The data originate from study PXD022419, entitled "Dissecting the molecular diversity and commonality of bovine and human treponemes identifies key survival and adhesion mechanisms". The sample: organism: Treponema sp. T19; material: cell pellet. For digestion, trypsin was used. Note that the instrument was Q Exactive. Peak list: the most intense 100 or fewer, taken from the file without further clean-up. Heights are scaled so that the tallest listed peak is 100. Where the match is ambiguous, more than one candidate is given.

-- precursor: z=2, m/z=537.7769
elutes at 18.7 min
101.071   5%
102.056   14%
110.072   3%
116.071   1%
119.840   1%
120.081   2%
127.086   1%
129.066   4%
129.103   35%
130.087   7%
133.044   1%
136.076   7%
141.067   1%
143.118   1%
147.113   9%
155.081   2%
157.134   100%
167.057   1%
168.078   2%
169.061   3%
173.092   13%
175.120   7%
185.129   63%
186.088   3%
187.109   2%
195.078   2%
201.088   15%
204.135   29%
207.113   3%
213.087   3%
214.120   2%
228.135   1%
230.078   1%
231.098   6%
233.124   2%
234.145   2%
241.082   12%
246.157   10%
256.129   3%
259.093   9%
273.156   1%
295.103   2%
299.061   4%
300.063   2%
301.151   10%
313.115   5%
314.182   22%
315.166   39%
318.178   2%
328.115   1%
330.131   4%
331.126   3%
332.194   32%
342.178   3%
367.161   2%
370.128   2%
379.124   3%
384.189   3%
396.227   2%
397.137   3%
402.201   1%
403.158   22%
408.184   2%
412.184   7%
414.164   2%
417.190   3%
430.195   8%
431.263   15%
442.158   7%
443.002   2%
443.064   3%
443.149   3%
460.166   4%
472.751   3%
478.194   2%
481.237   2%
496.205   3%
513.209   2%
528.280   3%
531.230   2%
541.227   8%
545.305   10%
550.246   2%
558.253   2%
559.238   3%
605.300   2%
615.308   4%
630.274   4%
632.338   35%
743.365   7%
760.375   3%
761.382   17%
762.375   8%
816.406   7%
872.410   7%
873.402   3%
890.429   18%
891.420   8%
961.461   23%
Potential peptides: {"LAEESNVQGK": 0.99}
Modified residues: none
Formula: C44H75N13O18
Theoretical neutral mass: 1073.5353 Da
Precursor error: +3.7 ppm
Bond coverage: 9 of 9
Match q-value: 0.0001
Peak identities:
y1	147.113
y2	204.135
y3	332.194
y4	431.263
y5	545.305
y5++	273.156
y6	632.338
y7	761.382
y8	890.429
y9	961.461
y9++	481.237
b2	185.129
b7	743.365
y1-H2O	129.103
y1-NH3	130.087
y2-NH3	187.109
y3-H2O	314.182
y3-NH3	315.166
y5-NH3	528.280
y6-NH3	615.308
y8-H2O	872.410
y8-NH3	873.402
a2	157.134
internal AE-CO	173.092
internal QG	186.088
internal AE	201.088
internal NV	214.120
internal VQ	228.135
internal EE-CO	231.098
internal EE-H2O	241.082
internal EE	259.093
internal SNV	301.151
internal ESN-H2O	313.115
internal AEE	330.131
internal ESN	331.126
internal NVQ	342.178
internal ESNV	430.195
internal EESN	460.166
immonium Q	101.071
immonium E	102.056